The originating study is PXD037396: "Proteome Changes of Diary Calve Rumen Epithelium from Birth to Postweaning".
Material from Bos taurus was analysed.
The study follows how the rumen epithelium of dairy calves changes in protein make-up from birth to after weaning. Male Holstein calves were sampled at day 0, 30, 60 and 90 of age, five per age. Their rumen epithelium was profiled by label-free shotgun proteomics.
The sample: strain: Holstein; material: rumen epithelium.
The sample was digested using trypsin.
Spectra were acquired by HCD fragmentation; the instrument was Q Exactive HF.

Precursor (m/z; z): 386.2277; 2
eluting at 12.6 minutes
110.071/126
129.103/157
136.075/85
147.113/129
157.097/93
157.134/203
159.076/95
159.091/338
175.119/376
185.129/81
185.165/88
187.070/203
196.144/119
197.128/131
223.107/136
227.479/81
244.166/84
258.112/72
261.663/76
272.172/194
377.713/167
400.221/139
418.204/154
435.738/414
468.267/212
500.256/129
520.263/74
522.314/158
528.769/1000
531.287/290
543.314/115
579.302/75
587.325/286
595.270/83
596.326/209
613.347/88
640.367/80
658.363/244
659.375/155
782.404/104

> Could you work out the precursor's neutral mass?
770.441 Da, from (m/z − 1.00728) × 2.

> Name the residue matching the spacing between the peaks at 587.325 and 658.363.
The difference is 71.038, which corresponds to alanine (A), residue mass 71.037.

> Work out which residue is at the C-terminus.
That is arginine (R).

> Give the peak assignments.
157.134 -> a2, 175.119 -> y1, 185.129 -> b2, 377.713 -> parent-17^2, 587.325 -> y5, 658.363 -> y6

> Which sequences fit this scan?
LAGLNQR, probability 90%

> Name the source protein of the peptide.
Utrophin (UTRN, A0AAA9TJR2), residues 2063 to 2069.

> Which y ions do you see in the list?
y1, y5 and y6.